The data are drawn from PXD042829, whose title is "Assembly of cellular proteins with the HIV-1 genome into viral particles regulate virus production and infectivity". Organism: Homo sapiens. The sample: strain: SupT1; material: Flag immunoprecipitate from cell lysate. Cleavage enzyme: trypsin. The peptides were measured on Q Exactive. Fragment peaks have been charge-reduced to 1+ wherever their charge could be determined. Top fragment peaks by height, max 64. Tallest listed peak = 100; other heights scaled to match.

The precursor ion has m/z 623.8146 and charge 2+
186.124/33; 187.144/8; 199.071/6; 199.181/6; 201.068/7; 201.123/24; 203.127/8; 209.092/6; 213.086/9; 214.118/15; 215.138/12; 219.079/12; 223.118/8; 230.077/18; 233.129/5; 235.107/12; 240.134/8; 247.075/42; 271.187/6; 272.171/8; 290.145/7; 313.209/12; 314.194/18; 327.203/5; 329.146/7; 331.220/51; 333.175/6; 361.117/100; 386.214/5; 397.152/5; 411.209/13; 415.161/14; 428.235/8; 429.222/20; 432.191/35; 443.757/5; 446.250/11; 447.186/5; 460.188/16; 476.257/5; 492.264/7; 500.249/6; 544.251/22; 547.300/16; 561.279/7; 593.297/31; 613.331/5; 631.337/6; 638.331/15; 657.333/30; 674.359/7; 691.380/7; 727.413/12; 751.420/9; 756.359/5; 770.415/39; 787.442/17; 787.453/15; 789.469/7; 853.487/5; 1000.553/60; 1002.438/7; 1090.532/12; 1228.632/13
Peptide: MDNVLIDDRR - 99%
Modifications: none | Molecular formula: C50H87N17O18S | Intensity explained: 63% | Bond coverage: 7 of 9
Fragment ions: 331.22 [y2 +RR] | 446.25 [y3 +D] | 561.28 [y4 +D] | 674.36 [y5 +I] | 787.44 [y6 +L] | 443.76 [y7(2+) +V] | 1000.55 [y8 +N] | 247.08 [b2 +MD] | 361.12 [b3 +N] | 460.19 [b4 +V] | 313.21 [y2-H2O] | 314.19 [y2-NH3] | 428.24 [y3-H2O] | 429.22 [y3-NH3] | 544.25 [y4-NH3] | 657.33 [y5-NH3] | 770.42 [y6-NH3] | 492.26 [y8-NH3(2+)] | 219.08 [a2] | 432.19 [a4] | 186.12 [internal NV-CO] | 214.12 [internal NV] | 230.08 [internal DN] | 327.20 [internal NVL] | 329.15 [internal DNV] | 500.25 [internal IDDR]